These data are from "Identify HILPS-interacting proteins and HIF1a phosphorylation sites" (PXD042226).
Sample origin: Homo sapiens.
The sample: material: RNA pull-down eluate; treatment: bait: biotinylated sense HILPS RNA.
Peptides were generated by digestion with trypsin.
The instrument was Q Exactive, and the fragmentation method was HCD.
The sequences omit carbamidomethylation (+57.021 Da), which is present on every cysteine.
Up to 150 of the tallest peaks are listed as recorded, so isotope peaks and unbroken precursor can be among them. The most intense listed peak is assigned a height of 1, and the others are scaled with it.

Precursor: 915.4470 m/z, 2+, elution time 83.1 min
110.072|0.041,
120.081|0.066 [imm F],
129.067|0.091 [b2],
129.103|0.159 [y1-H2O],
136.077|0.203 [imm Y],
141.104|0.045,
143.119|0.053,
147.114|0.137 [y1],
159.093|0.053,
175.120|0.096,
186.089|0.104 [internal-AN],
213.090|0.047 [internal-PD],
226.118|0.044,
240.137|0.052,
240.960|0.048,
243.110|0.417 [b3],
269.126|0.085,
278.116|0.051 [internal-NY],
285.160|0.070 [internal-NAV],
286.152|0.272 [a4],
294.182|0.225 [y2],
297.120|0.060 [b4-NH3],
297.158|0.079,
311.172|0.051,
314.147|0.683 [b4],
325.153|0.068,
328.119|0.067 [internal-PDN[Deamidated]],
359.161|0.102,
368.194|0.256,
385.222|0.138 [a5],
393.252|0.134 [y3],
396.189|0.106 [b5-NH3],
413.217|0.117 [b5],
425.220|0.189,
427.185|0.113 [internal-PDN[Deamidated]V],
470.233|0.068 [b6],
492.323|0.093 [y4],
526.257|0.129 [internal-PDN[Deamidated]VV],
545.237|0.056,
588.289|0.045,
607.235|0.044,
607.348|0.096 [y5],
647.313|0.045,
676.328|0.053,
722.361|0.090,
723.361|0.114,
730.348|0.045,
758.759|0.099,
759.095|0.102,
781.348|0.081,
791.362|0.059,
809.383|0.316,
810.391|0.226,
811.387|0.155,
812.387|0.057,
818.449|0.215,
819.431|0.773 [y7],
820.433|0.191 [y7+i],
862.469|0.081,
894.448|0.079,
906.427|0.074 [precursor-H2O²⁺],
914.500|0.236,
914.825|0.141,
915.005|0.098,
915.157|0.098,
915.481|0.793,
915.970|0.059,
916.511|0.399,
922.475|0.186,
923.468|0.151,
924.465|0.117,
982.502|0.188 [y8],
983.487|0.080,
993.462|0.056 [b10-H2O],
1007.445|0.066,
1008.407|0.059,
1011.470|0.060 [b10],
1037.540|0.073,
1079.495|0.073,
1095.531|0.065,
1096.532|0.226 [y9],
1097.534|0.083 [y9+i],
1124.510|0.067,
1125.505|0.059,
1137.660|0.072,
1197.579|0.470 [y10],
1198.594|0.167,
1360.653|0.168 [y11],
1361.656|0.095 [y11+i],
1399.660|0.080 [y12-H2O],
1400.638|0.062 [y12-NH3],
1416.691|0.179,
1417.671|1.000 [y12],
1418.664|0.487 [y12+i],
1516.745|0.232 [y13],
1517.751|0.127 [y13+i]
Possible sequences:
1. GANAVGYTNYPDN[Deamidated]VVFK, probability 99%
Modifications: deamidation on N13; Elemental formula: C83H120N20O27; Calculated mass: 1828.8632 Da; Intensity explained: 55%; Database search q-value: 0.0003; Measured neutral mass: 1828.879 Da; Residues whose order the peaks leave open: G1-A2, P11-D12